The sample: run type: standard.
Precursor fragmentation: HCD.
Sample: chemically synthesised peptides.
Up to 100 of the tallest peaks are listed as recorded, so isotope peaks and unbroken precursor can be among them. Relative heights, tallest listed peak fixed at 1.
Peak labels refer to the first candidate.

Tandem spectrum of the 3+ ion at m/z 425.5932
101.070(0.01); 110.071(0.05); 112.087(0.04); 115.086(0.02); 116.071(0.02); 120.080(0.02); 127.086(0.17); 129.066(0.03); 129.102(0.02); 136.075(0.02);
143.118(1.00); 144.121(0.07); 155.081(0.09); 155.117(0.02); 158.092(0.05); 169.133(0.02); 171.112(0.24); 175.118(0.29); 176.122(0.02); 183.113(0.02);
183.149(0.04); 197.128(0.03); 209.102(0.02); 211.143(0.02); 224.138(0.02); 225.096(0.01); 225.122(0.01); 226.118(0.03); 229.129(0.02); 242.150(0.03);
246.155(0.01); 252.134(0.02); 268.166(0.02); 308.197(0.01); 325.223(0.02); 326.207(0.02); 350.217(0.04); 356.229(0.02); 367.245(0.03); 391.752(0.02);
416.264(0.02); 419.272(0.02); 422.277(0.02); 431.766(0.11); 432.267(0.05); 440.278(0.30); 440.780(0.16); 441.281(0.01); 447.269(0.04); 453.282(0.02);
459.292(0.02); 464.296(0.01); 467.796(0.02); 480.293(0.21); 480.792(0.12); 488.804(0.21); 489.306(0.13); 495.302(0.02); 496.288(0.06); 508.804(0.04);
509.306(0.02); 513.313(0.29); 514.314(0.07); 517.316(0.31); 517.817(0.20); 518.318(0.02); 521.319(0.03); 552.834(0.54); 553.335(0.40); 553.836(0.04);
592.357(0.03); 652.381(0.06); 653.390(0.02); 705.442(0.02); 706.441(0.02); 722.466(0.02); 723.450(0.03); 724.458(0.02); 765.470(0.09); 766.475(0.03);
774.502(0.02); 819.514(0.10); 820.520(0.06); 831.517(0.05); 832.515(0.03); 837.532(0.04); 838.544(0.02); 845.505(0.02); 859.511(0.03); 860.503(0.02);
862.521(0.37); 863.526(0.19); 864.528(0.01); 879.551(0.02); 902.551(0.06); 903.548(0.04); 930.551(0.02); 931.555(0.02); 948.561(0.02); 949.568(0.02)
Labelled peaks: 175.118 (y_1) | 246.155 (y_2) | 416.264 (y_4) | 513.313 (y_5) | 391.752 (y_7²⁺) | 879.551 (y_8) | 440.278 (y_8²⁺) | 488.804 (y_9²⁺) | 517.316 (y_10²⁺) | 552.834 (y_11²⁺) | 171.112 (b_2) | 242.150 (b_3) | 859.511 (b_9) | 158.092 (y_1-NH3) | 229.129 (y_2-NH3) | 496.288 (y_5-NH3) | 652.381 (y_6-NH3) | 765.470 (y_7-NH3) | 862.521 (y_8-NH3) | 431.766 (y_8-NH3²⁺) | 480.293 (y_9-NH3²⁺) | 508.804 (y_10-NH3²⁺) | 224.138 (b_3-H2O) | 143.118 (a_2) | 831.517 (a_9) | 101.070 (int(AG-CO)) | 127.086 (int(GP-CO)) | 129.066 (int(AG)) | 155.081 (int(GP)) | 183.149 (int(PL-CO)) | 211.143 (int(PL)) | 226.118 (int(AGP)) | 252.134 (int(GPP)) | 268.166 (int(PGL)) | 308.197 (int(PPL)) | 367.245 (int(PLR)) | 464.296 (int(PPLR)) | 521.319 (int(PLRPG)) | 112.087 (imm. R-NH3) | 144.121 (a_2 13C) | 176.122 (y_1 13C) | 432.267 (y_8-NH3²⁺ 13C) | 440.780 (y_8²⁺ 13C) | 441.281 (y_8²⁺ 13C2) | 480.792 (y_9-NH3²⁺ 13C) | 489.306 (y_9²⁺ 13C) | 509.306 (y_10-NH3²⁺ 13C) | 514.314 (y_5 13C) | 517.817 (y_10²⁺ 13C) | 518.318 (y_10²⁺ 13C2) | 553.335 (y_11²⁺ 13C) | 553.836 (y_11²⁺ 13C2) | 653.390 (y_6-NH3 13C) | 766.475 (y_7-NH3 13C) | 832.515 (a_9 13C) | 863.526 (y_8-NH3 13C) | 864.528 (y_8-NH3 13C2)
Peptide candidates:
* GLAGPPLRPGLAR: 0.99
Mods: none
Mass error: -3.2 ppm
Cleavages seen: 9 of 12
Observed mass: 1273.758 Da